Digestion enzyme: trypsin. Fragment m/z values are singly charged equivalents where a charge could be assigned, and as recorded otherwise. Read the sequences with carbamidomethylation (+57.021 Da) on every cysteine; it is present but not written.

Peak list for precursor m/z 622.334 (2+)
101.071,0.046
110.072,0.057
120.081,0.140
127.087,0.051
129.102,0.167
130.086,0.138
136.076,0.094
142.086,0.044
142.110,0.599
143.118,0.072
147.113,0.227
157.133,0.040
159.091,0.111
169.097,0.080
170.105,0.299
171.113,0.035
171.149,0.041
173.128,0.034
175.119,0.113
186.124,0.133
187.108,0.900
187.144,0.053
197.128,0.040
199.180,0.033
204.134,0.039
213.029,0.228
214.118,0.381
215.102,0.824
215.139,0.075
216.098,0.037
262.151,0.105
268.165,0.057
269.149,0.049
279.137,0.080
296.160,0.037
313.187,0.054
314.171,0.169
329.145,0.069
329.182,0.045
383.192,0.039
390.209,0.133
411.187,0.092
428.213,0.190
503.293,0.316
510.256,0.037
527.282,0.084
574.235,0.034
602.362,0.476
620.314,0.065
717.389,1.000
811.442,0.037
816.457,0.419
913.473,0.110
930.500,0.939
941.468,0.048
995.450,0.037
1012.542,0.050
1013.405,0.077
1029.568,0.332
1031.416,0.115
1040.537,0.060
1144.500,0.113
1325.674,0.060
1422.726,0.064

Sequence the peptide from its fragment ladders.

The neutral mass calculated from the precursor m/z 622.334 and charge 2+ is 1242.653 Da.

We read the y series from the C-terminus, starting from water plus a proton (19.018):
y1 175.119: +156.101 = R
y2 262.151: +87.032 = S
y3 390.209: +128.058 = Q
y4 503.293: +113.084 = L/I
y5 602.362: +99.069 = V
y6 717.389: +115.027 = D
y7 816.457: +99.068 = V
y8 930.500: +114.043 = N
y9 1029.568: +99.068 = V
Interval from the last y ion to the full peptide (MH+): 214.09 = maybe D + V; order not shown

Here is the b series, read from the N-terminus and starting from a proton (1.007):
b2 215.102: +214.095 = maybe D + V; order not shown
b3 314.171: +99.069 = V
b4 428.213: +114.042 = N
b5 527.282: +99.069 = V

Partial sequence: [214.095 Da]VNVDVLQSR. L is written for L/I.

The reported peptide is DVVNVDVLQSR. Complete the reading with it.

214.095 Da is DV, whose residues add up to 214.095.
The peptide's calculated mass is 1242.657 Da.

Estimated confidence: 99%
Interpreted peaks: 175.119 [y1]; 262.151 [y2]; 390.209 [y3]; 503.293 [y4]; 602.362 [y5]; 717.389 [y6]; 816.457 [y7]; 930.500 [y8]; 1029.568 [y9]; 215.102 [b2]; 314.171 [b3]; 428.213 [b4]; 527.282 [b5]; 913.473 [y8-17]; 1012.542 [y9-17]; 296.160 [b3-18]; 411.187 [b4-17]; 510.256 [b5-17]; 187.108 [a2]; 186.124 [internal VN-28]; 214.118 [internal VN]; 216.098 [internal QS]; 313.187 [internal VVN]; 329.145 [internal NVD]; 329.182 [internal LQS]; 101.071 [immonium Q]